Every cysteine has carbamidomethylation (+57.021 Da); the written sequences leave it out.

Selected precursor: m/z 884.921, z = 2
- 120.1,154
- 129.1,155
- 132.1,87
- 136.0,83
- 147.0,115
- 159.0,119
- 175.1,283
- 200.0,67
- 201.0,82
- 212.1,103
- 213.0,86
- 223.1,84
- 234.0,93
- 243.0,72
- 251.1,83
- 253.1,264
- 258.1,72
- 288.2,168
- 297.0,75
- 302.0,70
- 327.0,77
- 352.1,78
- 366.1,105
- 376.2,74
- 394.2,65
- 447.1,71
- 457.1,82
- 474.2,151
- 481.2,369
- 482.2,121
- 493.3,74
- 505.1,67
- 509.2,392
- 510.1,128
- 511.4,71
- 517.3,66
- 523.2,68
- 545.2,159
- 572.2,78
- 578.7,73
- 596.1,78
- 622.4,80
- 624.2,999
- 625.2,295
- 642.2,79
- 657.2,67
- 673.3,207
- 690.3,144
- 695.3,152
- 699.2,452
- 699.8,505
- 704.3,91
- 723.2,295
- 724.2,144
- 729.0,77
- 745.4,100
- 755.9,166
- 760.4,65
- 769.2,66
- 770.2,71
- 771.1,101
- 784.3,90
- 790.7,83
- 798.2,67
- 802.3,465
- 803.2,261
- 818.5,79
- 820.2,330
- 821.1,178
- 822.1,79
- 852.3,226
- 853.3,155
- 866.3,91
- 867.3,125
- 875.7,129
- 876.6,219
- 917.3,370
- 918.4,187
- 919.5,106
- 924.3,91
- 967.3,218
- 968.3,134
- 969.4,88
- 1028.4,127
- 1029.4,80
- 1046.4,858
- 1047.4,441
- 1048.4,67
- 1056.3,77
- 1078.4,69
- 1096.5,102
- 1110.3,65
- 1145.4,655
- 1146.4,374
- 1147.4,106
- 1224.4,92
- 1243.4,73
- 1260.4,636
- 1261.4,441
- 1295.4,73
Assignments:
m/z 175.1: y1+ +R
m/z 288.2: y2+ +I
m/z 474.2: y3+ +W
m/z 545.2: y4+ +A
m/z 673.3: y5+ +Q
m/z 802.3: y6+ +E
m/z 917.3: y7+ +D
m/z 1046.4: y8+ +E
m/z 1145.4: y9+ +V
m/z 1260.4: y10+ +D
m/z 699.8: y11++ +H
m/z 755.9: y12++ +L
m/z 509.2: b4+
m/z 624.2: b5+ +D
m/z 723.2: b6+ +V
m/z 852.3: b7+ +E
m/z 967.3: b8+ +D
m/z 1096.5: b9+ +E
m/z 1224.4: b10+ +Q
m/z 1295.4: b11+ +A
m/z 457.1: y3-NH3+
m/z 784.3: y6-H2O+
m/z 1028.4: y8-H2O+
m/z 1243.4: y10-NH3+
m/z 1078.4: b9-H2O+
m/z 481.2: a4+
m/z 695.3: a6+
m/z 875.7: prec-H2O++
m/z 120.1: immonium F
m/z 159.0: immonium W
m/z 510.1: b4+ M+1
m/z 625.2: b5+ M+1
m/z 724.2: b6+ M+1
m/z 803.2: y6+ M+1
m/z 853.3: b7+ M+1
m/z 918.4: y7+ M+1
m/z 968.3: b8+ M+1
m/z 1047.4: y8+ M+1
m/z 1146.4: y9+ M+1
m/z 1261.4: y10+ M+1
Potential peptides: {"(pyro)-QFLHDVEDEQAWIR": "near certain, 99%"}
Modifications: cyclisation to pyroglutamate on the N-terminus; Theoretical neutral mass: 1767.8216 Da; Bond coverage: 12 of 13; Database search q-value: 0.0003; Protein's organism: Exaiptasia diaphana; Order taken from the database: Q1-F2

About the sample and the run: The sample was taken from Exaiptasia diaphana. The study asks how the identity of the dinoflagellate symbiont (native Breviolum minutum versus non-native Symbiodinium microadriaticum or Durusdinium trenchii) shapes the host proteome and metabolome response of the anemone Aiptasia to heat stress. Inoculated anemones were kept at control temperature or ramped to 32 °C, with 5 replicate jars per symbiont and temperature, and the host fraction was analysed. Experimental condition: material: host tissue fraction (symbionts removed). The digestion used trypsin. Measured on Orbitrap Fusion Lumos (HCD). Expect fragment mass errors of up to 0.5 m/z.